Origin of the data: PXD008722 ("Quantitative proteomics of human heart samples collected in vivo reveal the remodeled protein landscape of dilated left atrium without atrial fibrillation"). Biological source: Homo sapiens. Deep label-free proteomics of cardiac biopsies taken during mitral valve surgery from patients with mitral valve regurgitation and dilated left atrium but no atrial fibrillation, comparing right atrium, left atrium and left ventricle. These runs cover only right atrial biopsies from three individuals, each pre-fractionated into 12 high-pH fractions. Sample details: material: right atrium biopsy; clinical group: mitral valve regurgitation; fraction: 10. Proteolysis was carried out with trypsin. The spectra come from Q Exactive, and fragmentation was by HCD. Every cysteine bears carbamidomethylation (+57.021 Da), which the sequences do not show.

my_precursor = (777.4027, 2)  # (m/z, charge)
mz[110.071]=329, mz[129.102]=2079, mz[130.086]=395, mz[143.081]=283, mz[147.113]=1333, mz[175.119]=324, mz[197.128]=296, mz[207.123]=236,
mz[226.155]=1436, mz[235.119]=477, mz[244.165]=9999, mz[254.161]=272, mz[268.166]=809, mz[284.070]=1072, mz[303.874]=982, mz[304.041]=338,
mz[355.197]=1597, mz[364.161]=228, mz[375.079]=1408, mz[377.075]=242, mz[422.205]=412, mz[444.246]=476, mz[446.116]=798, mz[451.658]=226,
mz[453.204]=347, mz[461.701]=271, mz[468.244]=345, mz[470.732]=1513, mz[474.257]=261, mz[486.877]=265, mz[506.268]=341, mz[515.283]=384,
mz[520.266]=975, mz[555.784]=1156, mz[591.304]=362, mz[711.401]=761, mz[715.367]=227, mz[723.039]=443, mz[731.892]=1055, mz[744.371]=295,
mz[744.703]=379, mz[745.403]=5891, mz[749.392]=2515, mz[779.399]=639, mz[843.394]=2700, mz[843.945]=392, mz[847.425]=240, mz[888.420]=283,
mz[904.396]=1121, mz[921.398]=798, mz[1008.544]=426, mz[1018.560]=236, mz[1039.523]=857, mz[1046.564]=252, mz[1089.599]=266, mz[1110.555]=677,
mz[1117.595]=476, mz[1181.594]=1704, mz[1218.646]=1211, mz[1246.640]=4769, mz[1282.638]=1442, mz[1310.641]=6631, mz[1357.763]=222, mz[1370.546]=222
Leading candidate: M(ox)LREPAEPVAAEPK (confidence 99%)
Elemental formula: C67H112N18O22S; Theoretical neutral mass: 1552.7919 Da; Precursor error: -0.7 ppm; Backbone bonds with an ion: 8 of 13; From protein: PDZ and LIM domain protein 4 (PDLIM4, P50479); Protein's organism: Homo sapiens; Measured neutral mass: 1552.791 Da
Explained peaks:
147.11	y1+
244.17	y2+
444.25	y4+
515.28	y5+
711.40	y7+
1008.54	y10+
422.21	b7++
470.73	b8++
1039.52	b9+
520.27	b9++
1110.56	b10+
555.78	b10++
1181.59	b11+
591.30	b11++
1310.64	b12+
129.10	y1-H2O+
130.09	y1-NH3+
226.16	y2-H2O+
355.20	y3-H2O+
197.13	b2-CH4SO+
779.40	b7-CH4SO+
1046.56	b10-CH4SO+
1117.60	b11-CH4SO+
1246.64	b12-CH4SO+
1282.64	a12+
745.40	p-CH4SO++
143.08	internal AA
268.17	internal PVA
468.24	internal PVAAE